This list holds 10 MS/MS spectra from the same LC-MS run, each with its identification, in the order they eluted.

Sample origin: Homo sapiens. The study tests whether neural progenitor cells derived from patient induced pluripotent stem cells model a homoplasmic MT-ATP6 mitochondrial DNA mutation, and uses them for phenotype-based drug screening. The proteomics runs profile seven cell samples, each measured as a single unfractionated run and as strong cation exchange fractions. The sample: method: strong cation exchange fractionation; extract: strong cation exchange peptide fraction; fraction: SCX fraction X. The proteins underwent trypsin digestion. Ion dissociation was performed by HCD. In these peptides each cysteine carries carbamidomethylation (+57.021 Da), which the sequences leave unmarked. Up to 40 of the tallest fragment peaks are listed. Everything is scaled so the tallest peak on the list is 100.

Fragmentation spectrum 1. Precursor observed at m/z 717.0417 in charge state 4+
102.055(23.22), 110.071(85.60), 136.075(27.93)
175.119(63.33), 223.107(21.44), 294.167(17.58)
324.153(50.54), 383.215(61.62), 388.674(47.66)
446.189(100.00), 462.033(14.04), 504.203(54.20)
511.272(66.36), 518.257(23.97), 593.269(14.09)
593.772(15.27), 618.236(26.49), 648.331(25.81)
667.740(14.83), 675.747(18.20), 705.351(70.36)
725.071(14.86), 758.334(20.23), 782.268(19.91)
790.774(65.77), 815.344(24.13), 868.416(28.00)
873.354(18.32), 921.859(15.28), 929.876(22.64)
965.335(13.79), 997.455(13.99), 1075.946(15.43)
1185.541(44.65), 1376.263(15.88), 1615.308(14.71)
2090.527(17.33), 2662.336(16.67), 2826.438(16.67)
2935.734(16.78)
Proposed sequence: HRSHEEDDNDDDDVSTEYGHQAHR isolated at M+1
Confidence: highly likely
Peak assignments:
b7++	446.189
imm(H)	110.071
y6+	705.351
y4+	511.272
b13++	790.774
y1+	175.119
y3+	383.215
b5++	324.153
b6++	388.674
y10+	1185.541
y7+	868.416
imm(Y)	136.075
b10++	618.236
y5+	648.331
y14++	815.344
b4+	518.257
imm(E)	102.055
y16++	929.876
b6-H2O+	758.334
b13-NH3++	782.268
b7-H2O+	873.354
b11++	675.747
b2+	294.167
y10++ isotope	593.772
y10++	593.269
y8+	997.455

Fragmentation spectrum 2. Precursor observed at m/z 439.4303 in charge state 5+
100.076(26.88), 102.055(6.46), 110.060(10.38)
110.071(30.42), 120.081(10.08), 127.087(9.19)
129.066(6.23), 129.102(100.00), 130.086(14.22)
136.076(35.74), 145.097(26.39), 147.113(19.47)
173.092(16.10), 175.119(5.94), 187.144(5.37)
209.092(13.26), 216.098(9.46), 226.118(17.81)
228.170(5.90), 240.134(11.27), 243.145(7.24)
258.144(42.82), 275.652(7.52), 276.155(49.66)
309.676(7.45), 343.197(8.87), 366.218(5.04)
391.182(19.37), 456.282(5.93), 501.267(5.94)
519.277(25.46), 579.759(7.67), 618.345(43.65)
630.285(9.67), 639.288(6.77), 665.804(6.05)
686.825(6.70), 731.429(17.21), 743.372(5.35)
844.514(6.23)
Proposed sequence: ATNKYGTDHTSATLIVKDEK isolated at M+1
Confidence: highly likely
Peak assignments:
y1-H2O+	129.102
y2+	276.155
y5+	618.345
y2-H2O+	258.144
imm(Y)	136.076
imm(H)	110.071
a2+	145.097
y4+	519.277
y1+	147.113
y3+	391.182
y6+	731.429
b2+	173.092
y1-NH3+	130.086
internal TN	216.098
internal VKD	343.197
b11-H2O++	579.759
y5++	309.676
internal NK	243.145
imm(E)	102.055
y7+	844.514
b13-H2O++	665.804
y4-H2O+	501.267
internal IVKD	456.282
internal VK	228.170
y6++	366.218

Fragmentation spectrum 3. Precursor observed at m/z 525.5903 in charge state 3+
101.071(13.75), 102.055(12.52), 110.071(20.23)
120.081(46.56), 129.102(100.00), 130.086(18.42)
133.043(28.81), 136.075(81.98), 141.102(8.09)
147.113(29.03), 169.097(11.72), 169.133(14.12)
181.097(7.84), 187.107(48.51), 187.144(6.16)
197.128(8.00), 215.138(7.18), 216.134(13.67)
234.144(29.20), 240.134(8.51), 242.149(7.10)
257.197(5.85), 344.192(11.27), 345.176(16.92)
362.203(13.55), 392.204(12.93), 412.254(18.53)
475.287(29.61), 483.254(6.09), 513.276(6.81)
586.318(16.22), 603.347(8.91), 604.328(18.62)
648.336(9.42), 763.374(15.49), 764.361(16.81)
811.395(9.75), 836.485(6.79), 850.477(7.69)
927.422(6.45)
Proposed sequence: KKDFEYCQ[Deamidated]LQSK
Confidence: highly likely
Peak assignments:
b2++	129.102
imm(Y)	136.075
imm(F)	120.081
y4+	475.287
y2+	234.144
y1+	147.113
imm(C(cam))	133.043
y5+	604.328
y1-NH3+	130.086
y3-NH3+	345.176
y6+	764.361
y5-H2O+	586.318
imm(Q)	101.071
y2-H2O+	216.134
y3+	362.203
imm(E)	102.055
y3-H2O+	344.192
b6+	811.395
b5+	648.336
internal LQ	242.149
y7+	927.422
b2+	257.197

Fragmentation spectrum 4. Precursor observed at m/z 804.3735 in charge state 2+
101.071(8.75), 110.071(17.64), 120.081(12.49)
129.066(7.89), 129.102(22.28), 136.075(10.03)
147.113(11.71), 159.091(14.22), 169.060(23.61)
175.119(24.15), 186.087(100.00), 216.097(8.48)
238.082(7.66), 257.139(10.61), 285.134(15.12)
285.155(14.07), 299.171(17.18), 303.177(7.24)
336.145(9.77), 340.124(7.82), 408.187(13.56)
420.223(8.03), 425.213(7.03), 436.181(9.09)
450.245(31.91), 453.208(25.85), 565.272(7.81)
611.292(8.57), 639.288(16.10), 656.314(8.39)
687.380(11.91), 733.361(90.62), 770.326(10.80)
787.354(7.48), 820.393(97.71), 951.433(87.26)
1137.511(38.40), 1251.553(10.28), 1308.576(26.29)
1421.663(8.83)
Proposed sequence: GQLGNWMSPADFQR isolated at M+1
Confidence: highly likely
Peak assignments:
b2+	186.087
y7+	820.393
y6+	733.361
y8+	951.433
y9+	1137.511
y3+	450.245
y11+	1308.576
b5-NH3+	453.208
y1+	175.119
b2-NH3+	169.060
b3+	299.171
b6-NH3+	639.288
imm(W)	159.091
internal LGN	285.155
imm(F)	120.081
b7-NH3+	770.326
y10+	1251.553
y12+	1421.663
imm(Q)	101.071
b6+	656.314
y4+	565.272
b7+	787.354
y2+	303.177

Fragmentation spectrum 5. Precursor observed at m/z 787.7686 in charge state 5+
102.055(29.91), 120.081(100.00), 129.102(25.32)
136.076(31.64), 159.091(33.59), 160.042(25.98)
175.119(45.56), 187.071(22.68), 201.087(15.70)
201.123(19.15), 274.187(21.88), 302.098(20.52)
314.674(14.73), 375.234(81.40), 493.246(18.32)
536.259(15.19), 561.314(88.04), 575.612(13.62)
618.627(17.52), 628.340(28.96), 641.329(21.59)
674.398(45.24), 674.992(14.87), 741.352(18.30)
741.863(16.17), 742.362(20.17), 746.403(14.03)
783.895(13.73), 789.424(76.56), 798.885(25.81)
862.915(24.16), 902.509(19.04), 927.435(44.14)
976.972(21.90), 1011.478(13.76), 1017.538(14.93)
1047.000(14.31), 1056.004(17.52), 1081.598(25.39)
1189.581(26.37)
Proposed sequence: NLHTHHFPSPLSNNQEVSAFGEDGEGDDLDLWTVR isolated at M+1
Confidence: highly likely
Peak assignments:
imm(F)	120.081
y4+	561.314
y3+	375.234
y6+	789.424
y1+	175.119
y5+	674.398
b16++	927.435
imm(W)	159.091
imm(E)	102.055
y10+	1189.581
b14++	798.885
b15++	862.915
internal GE	187.071
b17++	976.972
y2+	274.187
b11++	641.329
internal GED	302.098
b13++ isotope	742.362
internal LS	201.123
y7+	902.509
b16+++	618.627
b19++	1056.004
b13++	741.863
b9++	536.259
y8+	1017.538
b19-H2O++	1047.000
b18-H2O++	1011.478
b15+++	575.612

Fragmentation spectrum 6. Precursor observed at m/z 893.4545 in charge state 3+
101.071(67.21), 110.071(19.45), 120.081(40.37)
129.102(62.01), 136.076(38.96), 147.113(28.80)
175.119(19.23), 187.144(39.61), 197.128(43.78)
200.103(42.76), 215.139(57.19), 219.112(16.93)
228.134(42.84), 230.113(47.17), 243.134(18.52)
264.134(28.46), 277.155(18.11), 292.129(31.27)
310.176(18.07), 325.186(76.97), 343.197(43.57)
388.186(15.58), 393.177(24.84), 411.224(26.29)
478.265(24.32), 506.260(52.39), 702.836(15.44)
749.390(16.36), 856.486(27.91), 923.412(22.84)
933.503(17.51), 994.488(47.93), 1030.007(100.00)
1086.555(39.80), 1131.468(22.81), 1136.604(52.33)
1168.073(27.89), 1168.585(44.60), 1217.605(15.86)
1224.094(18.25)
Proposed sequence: ITQYIAGANCAHQLPIAEAMLTYK isolated at M+1
Confidence: highly likely
Peak assignments:
y19++	1030.007
b3-H2O+	325.186
imm(Q)	101.071
y1-H2O+	129.102
b2+	215.139
b4+	506.260
y10+	1136.604
y18++	994.488
internal TQ	230.113
b2-H2O+	197.128
b3+	343.197
internal AGA	200.103
y20++	1086.555
a2+	187.144
imm(Y)	136.076
internal QY	292.129
y1+	147.113
internal QY-CO	264.134
y21++	1168.073
y3+	411.224
internal TQY	393.177
a4+	478.265
imm(H)	110.071
internal YI	277.155
y2+	310.176
y13-NH3++	749.390

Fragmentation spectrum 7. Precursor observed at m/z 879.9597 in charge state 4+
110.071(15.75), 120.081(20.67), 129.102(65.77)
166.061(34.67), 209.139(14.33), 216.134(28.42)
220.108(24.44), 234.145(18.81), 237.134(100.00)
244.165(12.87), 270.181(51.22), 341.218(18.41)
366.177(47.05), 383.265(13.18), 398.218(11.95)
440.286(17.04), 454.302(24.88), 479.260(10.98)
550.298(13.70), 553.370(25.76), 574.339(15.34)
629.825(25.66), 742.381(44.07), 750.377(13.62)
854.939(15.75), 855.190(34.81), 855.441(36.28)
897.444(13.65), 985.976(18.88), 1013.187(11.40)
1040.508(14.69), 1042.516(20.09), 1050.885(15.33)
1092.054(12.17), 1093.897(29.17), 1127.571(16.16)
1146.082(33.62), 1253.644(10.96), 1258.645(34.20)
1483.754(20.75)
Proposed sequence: VHELAAEFISKPQNLEILEGEKAEFVCSISK isolated at M+1
Confidence: highly likely
Peak assignments:
b2+	237.134
y1-H2O+	129.102
b3+	366.177
y15++	855.441
y30++++ isotope	855.190
y20++	1146.082
y29+++	1093.897
y2-H2O+	216.134
y26++	1483.754
imm(F)	120.081
y2+	234.145
imm(H)	110.071
y30++++	854.939
y28+++	1050.885
y9+	1040.508
a2+	209.139
b5+	550.298
b8+	897.444
b7+	750.377
y27+++	1013.187
b4+	479.260
y22++	1253.644

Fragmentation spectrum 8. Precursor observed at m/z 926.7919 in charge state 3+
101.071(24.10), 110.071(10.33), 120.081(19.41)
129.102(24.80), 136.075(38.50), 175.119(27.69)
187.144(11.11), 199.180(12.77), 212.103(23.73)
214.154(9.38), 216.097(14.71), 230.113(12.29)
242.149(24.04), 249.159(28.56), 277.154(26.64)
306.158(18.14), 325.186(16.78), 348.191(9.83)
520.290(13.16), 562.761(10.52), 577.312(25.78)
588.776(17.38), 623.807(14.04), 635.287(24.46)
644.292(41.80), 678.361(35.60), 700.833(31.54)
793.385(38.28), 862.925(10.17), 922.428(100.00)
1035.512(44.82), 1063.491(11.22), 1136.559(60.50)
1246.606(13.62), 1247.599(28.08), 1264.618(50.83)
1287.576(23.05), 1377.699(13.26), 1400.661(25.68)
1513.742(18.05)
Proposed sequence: YLAALHENCSQLIQTIEDTGTIMR isolated at M+1
Confidence: highly likely
Peak assignments:
y8+	922.428
y10+	1136.559
y11+	1264.618
y9+	1035.512
b11++	644.292
imm(Y)	136.075
y7+	793.385
y6+	678.361
b12++	700.833
a2+	249.159
y11-NH3+	1247.599
y1+	175.119
b2+	277.154
y5+	577.312
b12+	1400.661
b11-H2O++	635.287
imm(Q)	101.071
internal QL	242.149
internal QT-H2O	212.103
b11+	1287.576
y2+	306.158
b13+	1513.742
internal SQ	216.097
y11-H2O++	623.807
y11-H2O+	1246.606
y12+	1377.699
y4+	520.290
internal QT	230.113
imm(H)	110.071
b15-H2O++	862.925
b3+	348.191
internal QL-CO	214.154

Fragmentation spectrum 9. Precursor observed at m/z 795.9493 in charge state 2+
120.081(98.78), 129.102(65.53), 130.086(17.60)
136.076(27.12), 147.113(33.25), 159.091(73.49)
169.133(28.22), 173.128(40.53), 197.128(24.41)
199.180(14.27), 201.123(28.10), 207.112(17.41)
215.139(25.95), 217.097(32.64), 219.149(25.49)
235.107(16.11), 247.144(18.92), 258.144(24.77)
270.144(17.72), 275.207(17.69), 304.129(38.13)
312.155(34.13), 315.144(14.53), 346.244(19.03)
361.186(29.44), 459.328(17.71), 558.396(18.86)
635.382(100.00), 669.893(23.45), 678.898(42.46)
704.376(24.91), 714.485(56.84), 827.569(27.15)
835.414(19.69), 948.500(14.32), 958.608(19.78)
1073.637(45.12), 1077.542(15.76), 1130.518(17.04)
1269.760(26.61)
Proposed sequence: FSSPVDMLGVVLAKK
Confidence: almost certain
Peak assignments:
y12++	635.382
imm(F)	120.081
y1-H2O+	129.102
y7+	714.485
y10+	1073.637
y13++	678.898
b3-H2O+	304.129
internal PVD	312.155
y1+	147.113
b2-H2O+	217.097
internal PV-CO	169.133
y8+	827.569
y12+	1269.760
internal PV	197.128
y13-H2O++	669.893
y9+	958.608
y3+	346.244
y5+	558.396
y4+	459.328
y2+	275.207
y1-NH3+	130.086
a2+	207.112
b2+	235.107

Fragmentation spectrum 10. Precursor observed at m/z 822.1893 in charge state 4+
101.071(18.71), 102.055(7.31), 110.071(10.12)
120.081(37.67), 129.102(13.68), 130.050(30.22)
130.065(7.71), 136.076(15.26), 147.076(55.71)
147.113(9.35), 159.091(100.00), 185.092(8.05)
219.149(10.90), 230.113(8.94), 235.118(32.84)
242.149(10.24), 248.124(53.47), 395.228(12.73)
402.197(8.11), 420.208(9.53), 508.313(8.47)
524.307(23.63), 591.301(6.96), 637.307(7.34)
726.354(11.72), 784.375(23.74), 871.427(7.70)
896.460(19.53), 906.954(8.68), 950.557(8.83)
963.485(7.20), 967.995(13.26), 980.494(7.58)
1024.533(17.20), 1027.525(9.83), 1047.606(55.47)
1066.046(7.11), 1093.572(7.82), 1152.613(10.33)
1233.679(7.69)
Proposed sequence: HPTGPFFPVLSKDESTALQWPSELLIFTK
Confidence: highly likely
Peak assignments:
imm(W)	159.091
y9+	1047.606
imm(F)	120.081
b2+	235.118
b7+	784.375
y9++	524.307
imm(Q)	101.071
y1-H2O+	129.102
y3+	395.228
internal LQ	242.149
imm(H)	110.071
y1+	147.113
y8+	950.557
y4+	508.313
internal PS	185.092
b10+	1093.572
y10+	1233.679
b9+	980.494
b6+	637.307
imm(E)	102.055